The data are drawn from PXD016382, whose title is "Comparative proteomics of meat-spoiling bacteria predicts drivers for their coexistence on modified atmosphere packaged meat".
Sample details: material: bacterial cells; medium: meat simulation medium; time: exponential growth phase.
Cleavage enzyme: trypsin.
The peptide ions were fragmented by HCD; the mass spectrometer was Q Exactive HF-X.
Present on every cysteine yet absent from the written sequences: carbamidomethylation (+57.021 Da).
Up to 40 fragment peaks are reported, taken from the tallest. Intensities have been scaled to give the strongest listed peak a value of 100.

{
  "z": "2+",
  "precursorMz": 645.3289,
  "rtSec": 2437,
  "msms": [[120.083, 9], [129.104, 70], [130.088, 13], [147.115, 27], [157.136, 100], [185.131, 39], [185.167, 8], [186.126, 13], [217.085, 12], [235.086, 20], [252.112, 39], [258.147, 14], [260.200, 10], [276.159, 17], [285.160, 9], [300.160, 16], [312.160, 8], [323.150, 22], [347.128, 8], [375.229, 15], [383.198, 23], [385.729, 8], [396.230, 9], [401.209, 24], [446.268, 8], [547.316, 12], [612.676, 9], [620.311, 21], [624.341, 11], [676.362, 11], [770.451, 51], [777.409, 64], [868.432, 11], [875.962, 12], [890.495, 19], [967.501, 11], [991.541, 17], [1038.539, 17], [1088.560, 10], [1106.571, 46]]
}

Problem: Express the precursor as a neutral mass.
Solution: The calculation (m/z − 1.00728) × 2 returns 1288.643 Da.

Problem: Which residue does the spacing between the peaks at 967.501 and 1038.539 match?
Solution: Peak-to-peak difference 71.038; matches alanine (A), residue mass 71.037.

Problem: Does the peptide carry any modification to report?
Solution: No, nothing to report.

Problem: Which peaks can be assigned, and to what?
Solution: {"120.083": "F immonium", "129.104": "y1-H2O", "130.088": "y1-NH3", "147.115": "y1", "235.086": "b2-NH3", "252.112": "b2", "323.150": "b3", "620.311": "y5", "868.432": "y7", "967.501": "y8", "1038.539": "y9"}

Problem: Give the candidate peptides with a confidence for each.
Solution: NHAVTFPDNFK
ID confidence: 99%
Further peaks fit a co-eluting peptide: AIDTITETAVEK (2+, m/z 645.85): b2 185.131, y2 276.159, b3 300.160, y3 375.229, b4 401.209, y4 446.268, y5 547.316, y6 676.362, y7 777.409, y8 890.495, y9 991.541, y10 1106.571